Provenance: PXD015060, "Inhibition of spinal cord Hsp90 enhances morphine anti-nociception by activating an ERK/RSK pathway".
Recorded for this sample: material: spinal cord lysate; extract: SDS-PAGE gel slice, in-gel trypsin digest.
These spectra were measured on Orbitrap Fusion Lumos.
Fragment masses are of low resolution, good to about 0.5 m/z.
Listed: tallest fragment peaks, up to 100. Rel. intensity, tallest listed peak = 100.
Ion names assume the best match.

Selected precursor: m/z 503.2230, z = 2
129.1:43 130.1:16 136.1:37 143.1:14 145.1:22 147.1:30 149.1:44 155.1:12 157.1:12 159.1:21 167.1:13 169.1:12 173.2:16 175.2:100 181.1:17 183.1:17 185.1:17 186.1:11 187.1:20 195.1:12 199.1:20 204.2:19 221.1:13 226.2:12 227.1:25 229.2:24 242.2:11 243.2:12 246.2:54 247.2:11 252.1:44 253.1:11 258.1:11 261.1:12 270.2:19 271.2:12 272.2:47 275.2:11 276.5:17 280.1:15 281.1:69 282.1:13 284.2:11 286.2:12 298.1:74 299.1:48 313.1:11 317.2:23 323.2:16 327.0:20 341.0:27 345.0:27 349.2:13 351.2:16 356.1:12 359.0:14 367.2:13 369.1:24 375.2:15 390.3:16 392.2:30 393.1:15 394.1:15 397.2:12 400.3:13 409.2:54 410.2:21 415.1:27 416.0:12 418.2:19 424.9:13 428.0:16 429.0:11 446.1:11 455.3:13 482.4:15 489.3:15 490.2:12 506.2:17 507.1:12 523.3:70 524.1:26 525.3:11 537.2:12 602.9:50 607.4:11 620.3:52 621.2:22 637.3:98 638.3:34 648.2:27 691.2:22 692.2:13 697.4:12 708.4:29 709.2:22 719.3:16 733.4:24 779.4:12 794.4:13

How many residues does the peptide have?
Number of residues: 9.

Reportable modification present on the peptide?
Yes, the peptide bears dehydration on the N-terminus.

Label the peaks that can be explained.
175.2 y1 +R, 246.2 y2 +A, 409.2 y3 +Y, 523.3 y4 +N, 637.3 y5 +N, 708.4 y6 +A, 779.4 y7 +A, 227.1 b2 +[Dehydrated]-ED, 298.1 b3 +A, 369.1 b4 +A, 229.2 y2-NH3, 351.2 b4-H2O, 199.1 a2, 270.2 a3, 136.1 imm. Y, 410.2 y3 M+1, 524.1 y4 M+1, 638.3 y5 M+1

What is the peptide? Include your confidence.
[Dehydrated]-EDAANNYAR
Posterior probability: 99%
Competing matches: -